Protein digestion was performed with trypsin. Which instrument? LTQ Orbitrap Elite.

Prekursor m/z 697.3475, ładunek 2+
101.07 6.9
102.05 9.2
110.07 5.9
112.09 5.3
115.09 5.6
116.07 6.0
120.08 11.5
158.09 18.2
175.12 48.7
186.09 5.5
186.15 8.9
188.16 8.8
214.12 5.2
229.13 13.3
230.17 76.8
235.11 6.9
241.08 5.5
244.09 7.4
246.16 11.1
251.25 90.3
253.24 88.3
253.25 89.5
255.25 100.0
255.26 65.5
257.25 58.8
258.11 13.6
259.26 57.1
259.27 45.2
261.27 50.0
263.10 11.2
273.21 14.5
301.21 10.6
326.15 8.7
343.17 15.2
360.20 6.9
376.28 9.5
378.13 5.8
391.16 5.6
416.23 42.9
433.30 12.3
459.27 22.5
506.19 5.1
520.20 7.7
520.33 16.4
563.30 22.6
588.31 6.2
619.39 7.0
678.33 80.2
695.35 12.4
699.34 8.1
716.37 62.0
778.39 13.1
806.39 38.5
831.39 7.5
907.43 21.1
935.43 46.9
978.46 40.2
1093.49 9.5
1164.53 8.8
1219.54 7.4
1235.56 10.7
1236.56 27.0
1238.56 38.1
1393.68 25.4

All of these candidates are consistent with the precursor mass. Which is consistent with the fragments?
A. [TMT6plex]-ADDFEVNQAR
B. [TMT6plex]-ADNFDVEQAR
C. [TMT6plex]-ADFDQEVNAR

Answer C: [TMT6plex]-ADFDQEVNAR. Matches among the b and y ions: 8 for A, 6 for B and 15 for C.

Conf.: near certain, 99%
Peak annotations:
101.07  imm(Q)
102.05  imm(E)
112.09  imm(R-NH3)
120.08  imm(F)
158.09  y1-NH3
175.12  y1
229.13  y2-NH3
230.17  intact tag
246.16  y2
273.21  a1
301.21  b1
343.17  y3-NH3
360.20  y3
378.13  internal-DFD
391.16  internal-FDQ
416.23  b2
459.27  y4
506.19  internal-DFDQ
520.20  internal-FDQE
563.30  b3
588.31  y5
678.33  b4
699.34  y6-NH3
716.37  y6
778.39  a5
806.39  b5
831.39  y7
907.43  a6
935.43  b6
978.46  y8
1093.49  y9
1393.68  precursor